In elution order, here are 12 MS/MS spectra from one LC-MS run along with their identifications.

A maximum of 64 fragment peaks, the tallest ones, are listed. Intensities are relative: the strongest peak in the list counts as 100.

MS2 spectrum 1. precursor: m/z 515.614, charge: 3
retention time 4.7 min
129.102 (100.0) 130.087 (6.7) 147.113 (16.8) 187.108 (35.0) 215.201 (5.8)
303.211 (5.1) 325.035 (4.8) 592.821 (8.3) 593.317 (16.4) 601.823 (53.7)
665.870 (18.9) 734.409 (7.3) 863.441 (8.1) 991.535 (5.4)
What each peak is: 147.113 y1 | 734.409 y7 | 863.441 y8 | 991.535 y9 | 601.823 y11(2+) | 665.870 y12(2+) | 129.102 y1-18 | 130.087 y1-17 | 592.821 y11-18(2+) | 593.317 y11-17(2+) | 187.108 a2
Rank 1: DVKPNKEGESSKVK
Reliability: 0.90
Modified residues: none
Calculated mass: 1543.8206 Da
Bonds covered: 6 of 13
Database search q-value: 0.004

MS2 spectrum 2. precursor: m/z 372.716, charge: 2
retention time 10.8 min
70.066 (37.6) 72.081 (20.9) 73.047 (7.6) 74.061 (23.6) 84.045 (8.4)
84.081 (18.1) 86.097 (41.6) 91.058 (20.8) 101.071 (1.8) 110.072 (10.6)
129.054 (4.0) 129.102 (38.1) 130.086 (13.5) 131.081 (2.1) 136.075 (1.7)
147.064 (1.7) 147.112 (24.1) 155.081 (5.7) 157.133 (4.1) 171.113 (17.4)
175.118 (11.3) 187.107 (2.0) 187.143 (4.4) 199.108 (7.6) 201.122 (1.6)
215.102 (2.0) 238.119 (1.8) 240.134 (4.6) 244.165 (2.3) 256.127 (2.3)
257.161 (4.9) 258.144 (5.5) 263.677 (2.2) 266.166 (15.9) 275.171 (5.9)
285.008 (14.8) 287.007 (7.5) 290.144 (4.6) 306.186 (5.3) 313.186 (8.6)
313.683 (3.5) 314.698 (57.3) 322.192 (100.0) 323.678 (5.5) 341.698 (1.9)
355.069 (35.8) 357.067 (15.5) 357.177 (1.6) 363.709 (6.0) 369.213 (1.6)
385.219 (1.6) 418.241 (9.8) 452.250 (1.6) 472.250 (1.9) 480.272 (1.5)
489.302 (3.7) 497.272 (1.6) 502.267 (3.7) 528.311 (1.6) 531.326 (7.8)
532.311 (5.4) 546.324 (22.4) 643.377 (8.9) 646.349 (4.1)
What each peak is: 147.112 y1 | 275.171 y2 | 489.302 y4 | 546.324 y5 | 643.377 y6 | 322.192 y6(2+) | 199.108 b2 | 256.127 b3 | 357.177 b4 | 129.102 y1-18 | 130.086 y1-17 | 257.161 y2-18 | 258.144 y2-17 | 528.311 y5-18 | 313.186 y6-18(2+) | 238.119 b3-18 | 452.250 b5-18 | 74.061 a1 | 171.113 a2 | 363.709 prec-18(2+) | 155.081 int(PG) | 369.213 int(PGTI) | 497.272 int(PGTIQ) | 70.066 imm. P | 84.045 imm. Q-17 | 84.081 imm. K-17 | 86.097 imm. L/I | 101.071 imm. Q
Rank 1: TPGTIQK
Reliability: 0.99
Modified residues: none
Calculated mass: 743.4178 Da
Bonds covered: 6 of 6
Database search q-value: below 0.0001

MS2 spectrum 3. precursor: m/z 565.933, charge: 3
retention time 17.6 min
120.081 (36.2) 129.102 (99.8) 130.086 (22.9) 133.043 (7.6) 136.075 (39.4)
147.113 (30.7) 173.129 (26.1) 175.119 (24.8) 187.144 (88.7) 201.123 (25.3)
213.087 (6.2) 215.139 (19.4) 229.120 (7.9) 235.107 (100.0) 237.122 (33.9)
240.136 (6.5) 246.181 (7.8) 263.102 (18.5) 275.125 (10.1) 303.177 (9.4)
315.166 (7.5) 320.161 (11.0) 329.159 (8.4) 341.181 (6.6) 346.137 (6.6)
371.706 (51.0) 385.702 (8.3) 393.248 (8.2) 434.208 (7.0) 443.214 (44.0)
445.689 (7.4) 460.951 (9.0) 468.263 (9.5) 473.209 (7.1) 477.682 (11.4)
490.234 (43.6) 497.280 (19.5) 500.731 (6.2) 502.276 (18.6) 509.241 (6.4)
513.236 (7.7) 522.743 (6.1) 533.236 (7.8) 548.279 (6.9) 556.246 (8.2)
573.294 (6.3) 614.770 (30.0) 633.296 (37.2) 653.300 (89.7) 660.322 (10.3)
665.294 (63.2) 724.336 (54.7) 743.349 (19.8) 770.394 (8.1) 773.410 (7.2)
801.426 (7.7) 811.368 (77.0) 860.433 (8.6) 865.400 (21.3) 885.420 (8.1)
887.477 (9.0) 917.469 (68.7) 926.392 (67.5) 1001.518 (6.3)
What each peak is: 175.119 y1 | 490.234 y4 | 653.300 y5 | 724.336 y6 | 811.368 y7 | 926.392 y8 | 497.280 b4 | 329.159 b5(2+) | 770.394 b6 | 385.702 b6(2+) | 885.420 b7 | 443.214 b7(2+) | 473.209 y4-17 | 240.136 b4-18(2+) | 434.208 b7-18(2+) | 341.181 int(KPD) | 133.043 imm. C(cam) | 136.075 imm. Y
Rank 1: RKPDC[Carbamidomethyl]LDSAYNNSR
Reliability: 0.99
Modified residues: carbamidomethylation on C5
Calculated mass: 1694.7795 Da
Bonds covered: 8 of 13
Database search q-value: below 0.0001

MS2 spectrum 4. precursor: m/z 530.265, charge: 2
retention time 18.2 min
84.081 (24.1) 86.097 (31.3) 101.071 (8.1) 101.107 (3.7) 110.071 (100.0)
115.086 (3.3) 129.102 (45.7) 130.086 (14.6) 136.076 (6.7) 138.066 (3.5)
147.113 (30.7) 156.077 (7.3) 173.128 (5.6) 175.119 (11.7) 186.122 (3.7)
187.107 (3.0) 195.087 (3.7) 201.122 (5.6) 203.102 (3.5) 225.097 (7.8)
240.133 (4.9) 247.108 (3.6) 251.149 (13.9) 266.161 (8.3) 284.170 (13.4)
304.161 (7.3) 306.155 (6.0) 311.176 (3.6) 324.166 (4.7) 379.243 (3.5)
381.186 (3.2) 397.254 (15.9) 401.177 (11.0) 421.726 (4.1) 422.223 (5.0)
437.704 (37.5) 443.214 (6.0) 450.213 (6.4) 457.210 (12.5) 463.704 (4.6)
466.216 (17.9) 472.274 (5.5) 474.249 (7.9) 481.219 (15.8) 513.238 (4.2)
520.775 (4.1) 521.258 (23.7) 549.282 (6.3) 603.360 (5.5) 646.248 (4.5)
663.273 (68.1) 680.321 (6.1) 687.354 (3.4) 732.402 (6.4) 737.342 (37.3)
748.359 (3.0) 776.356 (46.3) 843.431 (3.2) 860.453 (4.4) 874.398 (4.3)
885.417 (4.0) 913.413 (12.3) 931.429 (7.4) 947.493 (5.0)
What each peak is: 147.113 y1 | 284.170 y2 | 397.254 y3 | 401.177 b3 | 663.273 b5 | 776.356 b6 | 913.413 b7 | 457.210 b7(2+) | 129.102 y1-18 | 130.086 y1-17 | 266.161 y2-18 | 379.243 y3-18 | 646.248 b5-17 | 748.359 a6 | 885.417 a7 | 521.258 prec-18(2+) | 251.149 int(LH) | 84.081 imm. K-17 | 86.097 imm. L/I | 101.107 imm. K | 110.071 imm. H
Rank 1: REDFDLHK
Reliability: 0.99
Modified residues: none
Calculated mass: 1058.5145 Da
Bonds covered: 4 of 7
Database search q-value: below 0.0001
Probably co-isolated: VSHGMVGMSR (2+), giving 175.119 y1 | 187.107 b2 | 324.166 b3 | 381.186 b4 | 450.213 y4 | 549.282 y5 | 680.321 y6 | 737.342 y7 | 874.398 y8

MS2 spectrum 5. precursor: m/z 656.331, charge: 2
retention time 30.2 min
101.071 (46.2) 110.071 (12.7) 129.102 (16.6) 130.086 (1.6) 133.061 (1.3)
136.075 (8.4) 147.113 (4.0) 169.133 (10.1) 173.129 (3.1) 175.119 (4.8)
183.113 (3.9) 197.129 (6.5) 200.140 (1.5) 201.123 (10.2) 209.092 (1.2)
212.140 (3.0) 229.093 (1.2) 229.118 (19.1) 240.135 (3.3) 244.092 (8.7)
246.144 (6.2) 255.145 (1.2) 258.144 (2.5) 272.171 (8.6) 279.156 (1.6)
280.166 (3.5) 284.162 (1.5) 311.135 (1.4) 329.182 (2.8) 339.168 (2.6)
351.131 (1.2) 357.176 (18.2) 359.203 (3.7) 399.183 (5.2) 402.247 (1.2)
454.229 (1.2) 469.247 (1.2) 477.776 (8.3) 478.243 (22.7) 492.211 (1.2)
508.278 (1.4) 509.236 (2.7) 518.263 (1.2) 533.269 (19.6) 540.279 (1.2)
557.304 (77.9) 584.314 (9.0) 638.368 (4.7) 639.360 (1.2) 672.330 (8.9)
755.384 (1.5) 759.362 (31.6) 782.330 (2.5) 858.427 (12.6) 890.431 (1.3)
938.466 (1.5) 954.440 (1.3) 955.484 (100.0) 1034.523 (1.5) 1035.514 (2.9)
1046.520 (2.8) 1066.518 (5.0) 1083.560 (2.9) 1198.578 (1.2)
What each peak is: 175.119 y1 | 272.171 y2 | 359.203 y3 | 557.304 y5 | 672.330 y6 | 759.362 y7 | 858.427 y8 | 955.484 y9 | 478.243 y9(2+) | 1198.578 y11 | 229.118 b2 | 357.176 b3 | 454.229 b4 | 255.145 y2-17 | 540.279 y5-17 | 1066.518 y10-17 | 533.269 y10-18(2+) | 339.168 b3-18 | 201.123 a2 | 329.182 a3 | 169.133 int(PV-28) | 197.129 int(PV) | 244.092 int(DQ) | 284.162 int(PVS) | 101.071 imm. Q
Rank 1: LDQPVSDPTSPR
Reliability: 0.99
Modified residues: none
Calculated mass: 1310.6466 Da
Bonds covered: 10 of 11
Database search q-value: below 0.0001

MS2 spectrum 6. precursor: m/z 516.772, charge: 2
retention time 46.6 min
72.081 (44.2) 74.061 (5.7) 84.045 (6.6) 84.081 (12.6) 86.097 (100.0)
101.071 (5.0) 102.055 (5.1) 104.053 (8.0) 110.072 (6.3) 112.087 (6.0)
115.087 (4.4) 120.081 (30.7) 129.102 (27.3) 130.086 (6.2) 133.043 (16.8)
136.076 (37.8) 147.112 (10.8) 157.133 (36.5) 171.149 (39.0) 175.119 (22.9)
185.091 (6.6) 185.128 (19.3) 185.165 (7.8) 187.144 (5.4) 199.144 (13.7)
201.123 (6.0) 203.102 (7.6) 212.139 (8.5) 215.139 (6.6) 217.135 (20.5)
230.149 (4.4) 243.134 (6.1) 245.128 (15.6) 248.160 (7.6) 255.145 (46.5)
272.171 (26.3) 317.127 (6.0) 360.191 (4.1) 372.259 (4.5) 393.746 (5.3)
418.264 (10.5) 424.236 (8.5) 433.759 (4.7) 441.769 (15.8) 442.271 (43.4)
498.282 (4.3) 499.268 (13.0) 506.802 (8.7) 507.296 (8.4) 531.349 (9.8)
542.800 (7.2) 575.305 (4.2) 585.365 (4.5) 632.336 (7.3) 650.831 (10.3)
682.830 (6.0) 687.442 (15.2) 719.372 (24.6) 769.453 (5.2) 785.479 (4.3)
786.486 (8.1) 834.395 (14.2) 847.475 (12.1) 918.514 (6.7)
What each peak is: 147.112 y1 | 719.372 y6 | 360.191 y6(2+) | 834.395 y7 | 199.144 b2 | 129.102 y1-18 | 130.086 y1-17 | 201.123 y2-17 | 171.149 a2 | 72.081 imm. V | 84.045 imm. E-18 | 84.081 imm. K-17 | 101.071 imm. Q | 102.055 imm. E | 120.081 imm. F
Rank 1: VVDPFQEAK
Reliability: 0.90
Modified residues: none
Calculated mass: 1031.5288 Da
Bonds covered: 3 of 8
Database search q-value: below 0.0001
Probably co-isolated: LAC[Carbamidomethyl]GVIGITK (2+), giving 185.128 b2 | 248.160 y2 | 418.264 y4 | 531.349 y5 | 687.442 y7 | 847.475 y8

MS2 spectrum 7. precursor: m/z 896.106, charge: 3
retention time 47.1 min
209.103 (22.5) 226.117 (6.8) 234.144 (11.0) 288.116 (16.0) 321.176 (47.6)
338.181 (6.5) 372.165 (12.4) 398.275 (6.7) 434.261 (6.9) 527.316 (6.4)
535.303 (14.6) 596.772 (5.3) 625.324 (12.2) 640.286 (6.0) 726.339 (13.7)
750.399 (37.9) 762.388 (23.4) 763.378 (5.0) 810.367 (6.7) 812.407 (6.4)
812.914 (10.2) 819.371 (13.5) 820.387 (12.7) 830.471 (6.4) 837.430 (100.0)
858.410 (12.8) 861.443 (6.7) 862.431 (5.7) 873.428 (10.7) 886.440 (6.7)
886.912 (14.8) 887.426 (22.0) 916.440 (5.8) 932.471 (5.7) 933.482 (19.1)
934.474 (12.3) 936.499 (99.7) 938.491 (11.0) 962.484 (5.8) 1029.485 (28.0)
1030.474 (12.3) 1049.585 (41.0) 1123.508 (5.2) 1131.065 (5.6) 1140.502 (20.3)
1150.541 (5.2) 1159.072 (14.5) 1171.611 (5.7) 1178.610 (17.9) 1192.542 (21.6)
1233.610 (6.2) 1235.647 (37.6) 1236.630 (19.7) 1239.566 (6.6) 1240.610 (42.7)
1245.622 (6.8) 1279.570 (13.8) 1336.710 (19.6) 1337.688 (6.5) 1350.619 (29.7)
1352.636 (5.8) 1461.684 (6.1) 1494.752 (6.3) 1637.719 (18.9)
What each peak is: 234.144 y2 | 321.176 y3 | 434.261 y4 | 535.303 y5 | 750.399 y7 | 837.430 y8 | 936.499 y9 | 1049.585 y10 | 1178.610 y11 | 1235.647 y12 | 1336.710 y13 | 1494.752 y15 | 886.440 y17(2+) | 820.387 y24(3+) | 398.275 b4 | 527.316 b5 | 858.410 b8 | 1029.485 b10 | 1192.542 b11 | 596.772 b11(2+) | 1279.570 b12 | 640.286 b12(2+) | 1350.619 b13 | 726.339 b14(2+) | 1637.719 b16 | 819.371 b16(2+) | 810.367 b16-18(2+) | 916.440 b18-18(2+) | 288.116 int(TGE)
Rank 1: KVAVESEDGNYSATGEIVSSQTISSK
Reliability: 0.99
Modified residues: none
Calculated mass: 2685.2981 Da
Bonds covered: 19 of 25
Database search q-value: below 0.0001

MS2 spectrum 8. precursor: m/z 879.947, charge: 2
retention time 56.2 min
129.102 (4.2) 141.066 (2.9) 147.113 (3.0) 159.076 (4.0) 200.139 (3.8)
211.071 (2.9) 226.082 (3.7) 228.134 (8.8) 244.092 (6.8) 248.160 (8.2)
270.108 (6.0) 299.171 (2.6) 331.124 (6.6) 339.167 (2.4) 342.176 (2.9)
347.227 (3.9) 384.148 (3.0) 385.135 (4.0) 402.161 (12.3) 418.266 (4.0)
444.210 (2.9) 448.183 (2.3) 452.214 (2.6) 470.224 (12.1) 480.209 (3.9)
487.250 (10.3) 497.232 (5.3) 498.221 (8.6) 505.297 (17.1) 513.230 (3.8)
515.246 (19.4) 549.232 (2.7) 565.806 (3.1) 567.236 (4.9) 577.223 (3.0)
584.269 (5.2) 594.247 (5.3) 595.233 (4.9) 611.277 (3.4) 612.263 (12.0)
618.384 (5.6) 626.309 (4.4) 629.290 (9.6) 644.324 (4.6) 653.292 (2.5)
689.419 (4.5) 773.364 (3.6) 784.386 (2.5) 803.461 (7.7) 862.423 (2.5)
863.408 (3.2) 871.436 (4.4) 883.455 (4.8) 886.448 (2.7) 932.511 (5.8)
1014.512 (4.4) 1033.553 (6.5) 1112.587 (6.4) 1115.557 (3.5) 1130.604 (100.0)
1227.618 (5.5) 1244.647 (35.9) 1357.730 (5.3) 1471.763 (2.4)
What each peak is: 147.113 y1 | 248.160 y2 | 347.227 y3 | 418.266 y4 | 505.297 y5 | 618.384 y6 | 689.419 y7 | 803.461 y8 | 932.511 y9 | 1033.553 y10 | 1130.604 y11 | 565.806 y11(2+) | 1244.647 y12 | 1357.730 y13 | 1471.763 y14 | 159.076 b2 | 402.161 b4 | 515.246 b5 | 629.290 b6 | 129.102 y1-18 | 1112.587 y11-18 | 1227.618 y12-17 | 141.066 b2-18 | 270.108 b3-18 | 384.148 b4-18 | 385.135 b4-17 | 497.232 b5-18 | 498.221 b5-17 | 611.277 b6-18 | 612.263 b6-17 | 487.250 a5 | 871.436 prec-17(2+) | 200.139 int(NL-28) | 226.082 int(EN-18) | 228.134 int(NL) | 244.092 int(EN) | 299.171 int(NAI) | 331.124 int(SEN) | 342.176 int(NLN) | 444.210 int(SENL) | 513.230 int(PTENA)
Rank 1: ASENLNPTENAISAVTK
Reliability: 0.99
Modified residues: none
Calculated mass: 1757.8796 Da
Bonds covered: 15 of 16
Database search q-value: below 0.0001

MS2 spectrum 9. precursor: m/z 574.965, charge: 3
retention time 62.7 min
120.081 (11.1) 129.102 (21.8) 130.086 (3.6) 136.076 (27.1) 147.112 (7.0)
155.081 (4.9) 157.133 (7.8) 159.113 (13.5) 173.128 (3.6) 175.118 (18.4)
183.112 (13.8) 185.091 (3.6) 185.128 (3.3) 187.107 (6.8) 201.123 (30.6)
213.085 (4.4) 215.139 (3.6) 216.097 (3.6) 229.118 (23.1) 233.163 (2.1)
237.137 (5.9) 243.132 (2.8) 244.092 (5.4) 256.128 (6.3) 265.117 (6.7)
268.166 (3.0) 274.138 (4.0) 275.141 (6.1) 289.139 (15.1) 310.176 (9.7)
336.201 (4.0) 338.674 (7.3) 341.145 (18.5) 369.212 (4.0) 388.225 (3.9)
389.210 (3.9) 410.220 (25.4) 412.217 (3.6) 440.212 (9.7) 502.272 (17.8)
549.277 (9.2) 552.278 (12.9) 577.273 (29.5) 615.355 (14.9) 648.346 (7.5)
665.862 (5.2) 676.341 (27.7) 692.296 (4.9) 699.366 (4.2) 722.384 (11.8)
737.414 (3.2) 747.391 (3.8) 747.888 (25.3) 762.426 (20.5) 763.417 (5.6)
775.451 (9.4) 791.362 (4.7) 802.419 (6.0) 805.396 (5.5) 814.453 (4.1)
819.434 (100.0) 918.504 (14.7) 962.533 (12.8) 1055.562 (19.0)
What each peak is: 175.118 y1 | 389.210 y3 | 552.278 y4 | 722.384 y6 | 819.434 y7 | 410.220 y7(2+) | 918.504 y8 | 1055.562 y9 | 699.366 y12(2+) | 747.888 y13(2+) | 229.118 b2 | 201.123 a2 | 155.081 int(PG) | 185.091 int(DP-28) | 213.085 int(DP) | 216.097 int(DQ-28) | 237.137 int(VH) | 244.092 int(DQ) | 268.166 int(PGI) | 336.201 int(VHV) | 341.145 int(PDQ) | 440.212 int(PDQV) | 577.273 int(PDQVH) | 676.341 int(PDQVHV) | 136.076 imm. Y
Rank 1: IDPDQVHVPGIYVDR
Reliability: 0.99
Modified residues: none
Calculated mass: 1721.8737 Da
Bonds covered: 9 of 14
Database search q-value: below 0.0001

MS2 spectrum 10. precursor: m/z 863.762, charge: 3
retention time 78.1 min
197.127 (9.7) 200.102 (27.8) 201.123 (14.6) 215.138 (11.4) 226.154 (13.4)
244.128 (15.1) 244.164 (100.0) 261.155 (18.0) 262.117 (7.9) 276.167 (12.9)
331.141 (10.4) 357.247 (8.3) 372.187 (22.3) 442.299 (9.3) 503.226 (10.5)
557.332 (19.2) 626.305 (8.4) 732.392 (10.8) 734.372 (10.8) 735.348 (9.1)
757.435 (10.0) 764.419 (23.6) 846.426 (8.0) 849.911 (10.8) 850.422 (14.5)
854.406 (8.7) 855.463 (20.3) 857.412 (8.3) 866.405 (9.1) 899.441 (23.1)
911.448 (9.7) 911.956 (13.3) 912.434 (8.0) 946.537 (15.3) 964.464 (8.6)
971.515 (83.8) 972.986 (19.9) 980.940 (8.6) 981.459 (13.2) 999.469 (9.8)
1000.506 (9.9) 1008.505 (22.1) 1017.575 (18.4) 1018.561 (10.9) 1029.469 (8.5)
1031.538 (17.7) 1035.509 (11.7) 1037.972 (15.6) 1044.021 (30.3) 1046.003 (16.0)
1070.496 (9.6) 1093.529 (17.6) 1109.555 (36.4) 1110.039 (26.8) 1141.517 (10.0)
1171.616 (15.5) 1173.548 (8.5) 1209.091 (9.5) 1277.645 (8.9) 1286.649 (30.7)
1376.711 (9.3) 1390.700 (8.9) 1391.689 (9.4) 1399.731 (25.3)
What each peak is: 244.164 y2 | 357.247 y3 | 732.392 y6 | 946.537 y8 | 1017.575 y9 | 1390.700 y12 | 849.911 y15(2+) | 899.441 y16(2+) | 972.986 y17(2+) | 1008.505 y18(2+) | 1044.021 y19(2+) | 1109.555 y20(2+) | 1209.091 y22(2+) | 244.128 b3 | 372.187 b4 | 503.226 b5 | 1173.548 b22(2+) | 226.154 y2-18 | 964.464 y17-17(2+) | 1035.509 y19-17(2+) | 331.141 int(AQM)
Rank 1: TAAQMAAFVGNHNC[Carbamidomethyl]VATINNFIPK
Reliability: 0.99
Modified residues: carbamidomethylation on C14
Calculated mass: 2588.2628 Da
Bonds covered: 14 of 23
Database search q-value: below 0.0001
Probably co-isolated: SIKLDSIPSIEAALDR (2+), giving 201.123 b2 | 442.299 b4 | 971.515 y9 | 1286.649 y12 | 1399.731 y13

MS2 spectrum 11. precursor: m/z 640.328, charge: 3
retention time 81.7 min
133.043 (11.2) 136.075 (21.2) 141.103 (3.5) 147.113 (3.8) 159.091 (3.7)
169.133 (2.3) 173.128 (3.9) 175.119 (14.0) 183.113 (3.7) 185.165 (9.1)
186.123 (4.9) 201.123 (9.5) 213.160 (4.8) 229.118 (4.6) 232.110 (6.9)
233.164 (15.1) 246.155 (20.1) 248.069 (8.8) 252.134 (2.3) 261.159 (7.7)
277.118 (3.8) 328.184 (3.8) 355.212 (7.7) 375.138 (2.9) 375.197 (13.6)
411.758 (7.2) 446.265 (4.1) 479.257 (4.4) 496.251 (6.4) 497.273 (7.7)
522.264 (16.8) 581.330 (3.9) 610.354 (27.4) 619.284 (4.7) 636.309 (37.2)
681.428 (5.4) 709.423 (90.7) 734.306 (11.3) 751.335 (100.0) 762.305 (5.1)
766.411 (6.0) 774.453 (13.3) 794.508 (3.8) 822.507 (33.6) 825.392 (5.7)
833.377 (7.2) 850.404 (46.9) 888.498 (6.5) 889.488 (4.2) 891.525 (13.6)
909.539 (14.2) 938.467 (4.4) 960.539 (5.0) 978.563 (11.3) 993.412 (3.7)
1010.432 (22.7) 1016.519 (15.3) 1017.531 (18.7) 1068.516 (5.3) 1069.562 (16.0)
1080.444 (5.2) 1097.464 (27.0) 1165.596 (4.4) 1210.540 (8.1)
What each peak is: 175.119 y1 | 246.155 y2 | 375.197 y3 | 522.264 y4 | 636.309 y5 | 751.335 y6 | 850.404 y7 | 1010.432 y8 | 1097.464 y9 | 1210.540 y10 | 186.123 b2 | 497.273 b5 | 610.354 b6 | 709.423 b7 | 355.212 b7(2+) | 822.507 b8 | 411.758 b8(2+) | 909.539 b9 | 1069.562 b10 | 619.284 y5-17 | 734.306 y6-17 | 833.377 y7-17 | 993.412 y8-17 | 1080.444 y9-17 | 183.113 b4-17(2+) | 479.257 b5-18 | 891.525 b9-18 | 446.265 b9-18(2+) | 681.428 a7 | 794.508 a8 | 173.128 int(LS-28) | 185.165 int(LV-28) | 201.123 int(LS) | 213.160 int(LV) | 229.118 int(DL) | 248.069 int(SC[Carbamidomethyl]) | 277.118 int(FE) | 328.184 int(VDL) | 133.043 imm. C(cam)
Rank 1: KGPVDLVLSC[Carbamidomethyl]VDNFEAR
Reliability: 0.99
Modified residues: carbamidomethylation on C10
Calculated mass: 1917.9618 Da
Bonds covered: 13 of 16
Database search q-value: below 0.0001

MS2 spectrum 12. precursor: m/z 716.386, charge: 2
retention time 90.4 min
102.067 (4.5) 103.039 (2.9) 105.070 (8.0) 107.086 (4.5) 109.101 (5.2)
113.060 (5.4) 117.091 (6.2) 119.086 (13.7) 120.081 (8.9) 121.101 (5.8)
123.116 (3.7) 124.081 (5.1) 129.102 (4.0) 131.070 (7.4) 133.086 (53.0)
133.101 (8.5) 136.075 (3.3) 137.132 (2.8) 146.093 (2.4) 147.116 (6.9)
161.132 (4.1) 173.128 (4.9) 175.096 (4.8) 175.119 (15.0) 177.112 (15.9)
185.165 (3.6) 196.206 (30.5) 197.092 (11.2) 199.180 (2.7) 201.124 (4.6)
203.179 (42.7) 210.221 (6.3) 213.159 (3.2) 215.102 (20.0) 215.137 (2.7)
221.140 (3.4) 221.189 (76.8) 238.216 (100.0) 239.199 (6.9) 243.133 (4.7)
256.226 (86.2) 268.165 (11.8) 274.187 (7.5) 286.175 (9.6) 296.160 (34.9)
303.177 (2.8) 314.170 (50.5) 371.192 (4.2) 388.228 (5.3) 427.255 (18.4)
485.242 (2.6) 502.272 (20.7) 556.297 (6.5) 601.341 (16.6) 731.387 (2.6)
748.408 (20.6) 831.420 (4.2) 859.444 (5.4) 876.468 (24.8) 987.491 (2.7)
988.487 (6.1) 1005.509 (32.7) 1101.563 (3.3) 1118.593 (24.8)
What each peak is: 175.119 y1 | 274.187 y2 | 388.228 y3 | 502.272 y4 | 601.341 y5 | 748.408 y6 | 876.468 y7 | 1005.509 y8 | 1118.593 y9 | 215.102 b2 | 314.170 b3 | 427.255 b4 | 556.297 b5 | 831.420 b7 | 485.242 y4-17 | 731.387 y6-17 | 859.444 y7-17 | 987.491 y8-18 | 988.487 y8-17 | 1101.563 y9-17 | 197.092 b2-18 | 296.160 b3-18 | 286.175 a3 | 371.192 int(LEQ) | 120.081 imm. F
Rank 1: [Acetyl]-ATVLEQFVNNVR
Reliability: 0.99
Modified residues: acetylation on the N-terminus
Calculated mass: 1430.7518 Da
Bonds covered: 10 of 11
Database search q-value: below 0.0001

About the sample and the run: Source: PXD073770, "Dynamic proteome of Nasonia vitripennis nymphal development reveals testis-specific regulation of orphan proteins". Organism(s): Nasonia vitripennis. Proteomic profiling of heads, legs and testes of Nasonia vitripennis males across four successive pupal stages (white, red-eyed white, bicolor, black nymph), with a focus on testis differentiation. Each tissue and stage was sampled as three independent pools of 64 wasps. Protease used: trypsin. The instrument was Q Exactive HF.